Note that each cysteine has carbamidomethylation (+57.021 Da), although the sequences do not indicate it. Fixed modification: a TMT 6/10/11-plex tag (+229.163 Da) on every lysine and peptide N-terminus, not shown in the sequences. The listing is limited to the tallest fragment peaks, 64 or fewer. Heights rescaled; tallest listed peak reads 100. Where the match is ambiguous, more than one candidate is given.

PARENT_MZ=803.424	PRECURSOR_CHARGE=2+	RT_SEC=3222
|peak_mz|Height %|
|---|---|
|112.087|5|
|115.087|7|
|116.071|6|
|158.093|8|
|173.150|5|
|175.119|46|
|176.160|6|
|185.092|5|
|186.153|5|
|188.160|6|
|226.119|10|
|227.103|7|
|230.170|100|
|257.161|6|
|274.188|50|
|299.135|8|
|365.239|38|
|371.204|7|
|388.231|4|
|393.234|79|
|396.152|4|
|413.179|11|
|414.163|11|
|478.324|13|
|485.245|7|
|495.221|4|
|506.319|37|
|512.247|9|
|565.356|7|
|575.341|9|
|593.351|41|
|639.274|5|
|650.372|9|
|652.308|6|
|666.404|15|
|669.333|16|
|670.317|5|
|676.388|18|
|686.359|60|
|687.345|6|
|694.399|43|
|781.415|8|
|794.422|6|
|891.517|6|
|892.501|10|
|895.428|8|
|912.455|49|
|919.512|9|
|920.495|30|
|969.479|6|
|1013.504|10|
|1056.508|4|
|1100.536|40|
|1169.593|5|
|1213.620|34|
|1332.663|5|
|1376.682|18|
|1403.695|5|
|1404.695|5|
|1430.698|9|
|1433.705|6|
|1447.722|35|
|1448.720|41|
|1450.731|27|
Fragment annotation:
ion	m/z
y1+ +R	175.119
y2+ +V	274.188
y3+ +N	388.231
y6+ +PSN	686.359
y8+ +PQ[Deamidated]	912.455
y9+ +T	1013.504
y10+ +S	1100.536
y11+ +L	1213.620
b1+ +Y	393.234
b2+ +L	506.319
b3+ +S	593.351
b4+ +T	694.399
b6+ +PQ[Deamidated]	920.495
b10+	1332.663
y1-NH3+	158.093
y2-NH3+	257.161
y3-NH3+	371.204
y4-NH3+	485.245
y6-NH3+	669.333
y8-NH3+	895.428
b3-H2O+	575.341
b4-H2O+	676.388
a1+	365.239
a2+	478.324
a3+	565.356
a4+	666.404
a6+	892.501
precursor-H2O++	794.422
internal-PS	185.092
internal-PQ[Deamidated]	227.103
internal-PSN	299.135
internal-PSNN	413.179
internal-PSNNV	512.247
internal-PQ[Deamidated]PSNN	639.274
Imm-R-NH3	112.087
tag ion	230.170
Candidate sequences:
1. YLSTPQ[Deamidated]PSNNVR 95%
Elemental formula: C67[13C]4H113N18[15N]O23
Intensity explained: 76%
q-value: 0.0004
Taxon: Drosophila melanogaster
Precursor neutral mass: 1604.833 Da

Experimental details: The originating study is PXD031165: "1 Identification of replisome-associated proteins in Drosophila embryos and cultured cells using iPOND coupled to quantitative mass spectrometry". Derived from Drosophila melanogaster. The sample: extract: iPOND streptavidin pull-down of EdU-labelled nascent chromatin; multiplexed conditions: EdU pulse and thymidine chase replicates. The proteins had been digested by trypsin. Which fragmentation method? HCD.